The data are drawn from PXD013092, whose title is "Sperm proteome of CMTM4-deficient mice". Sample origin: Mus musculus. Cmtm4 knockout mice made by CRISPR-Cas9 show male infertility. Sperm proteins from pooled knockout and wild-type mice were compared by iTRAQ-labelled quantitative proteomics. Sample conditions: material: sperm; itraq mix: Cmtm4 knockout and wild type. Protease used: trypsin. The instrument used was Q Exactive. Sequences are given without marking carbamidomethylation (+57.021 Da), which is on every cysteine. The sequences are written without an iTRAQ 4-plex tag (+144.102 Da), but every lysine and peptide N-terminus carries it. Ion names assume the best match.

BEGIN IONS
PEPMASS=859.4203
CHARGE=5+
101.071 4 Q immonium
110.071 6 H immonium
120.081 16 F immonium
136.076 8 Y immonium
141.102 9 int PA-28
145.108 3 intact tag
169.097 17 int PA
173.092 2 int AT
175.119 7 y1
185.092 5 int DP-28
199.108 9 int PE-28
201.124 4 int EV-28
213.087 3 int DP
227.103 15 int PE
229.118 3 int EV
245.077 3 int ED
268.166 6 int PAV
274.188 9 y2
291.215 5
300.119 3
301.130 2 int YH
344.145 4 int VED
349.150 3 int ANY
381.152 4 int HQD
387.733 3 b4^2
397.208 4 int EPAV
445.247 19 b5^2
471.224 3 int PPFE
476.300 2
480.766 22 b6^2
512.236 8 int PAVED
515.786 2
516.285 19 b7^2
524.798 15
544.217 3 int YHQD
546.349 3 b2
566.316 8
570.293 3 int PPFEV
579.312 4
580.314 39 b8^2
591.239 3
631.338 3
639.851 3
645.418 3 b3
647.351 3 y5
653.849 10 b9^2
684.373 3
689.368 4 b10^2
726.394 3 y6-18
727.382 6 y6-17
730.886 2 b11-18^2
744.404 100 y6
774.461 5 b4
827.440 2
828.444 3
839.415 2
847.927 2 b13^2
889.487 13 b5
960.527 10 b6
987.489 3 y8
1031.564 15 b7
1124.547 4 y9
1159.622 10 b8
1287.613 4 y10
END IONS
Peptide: KEVEDAAQFATTDPEPAVEDIANYLYHQDPPFEVR
Confidence in the match: 0.99
Theoretical neutral mass: 4292.0793 Da
Matched intensity: 89%
Bonds covered: 17 of 34
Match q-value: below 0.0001
Source protein: Pyruvate dehydrogenase E1 component subunit alpha, testis-specific form, mitochondrial (Pdha2, P35487)
Species: Mus musculus
Observed mass: 4292.065 Da
Stretches of unproven order: K1-E2, T11-D13, P14-L25, Q28-D29, P31-E33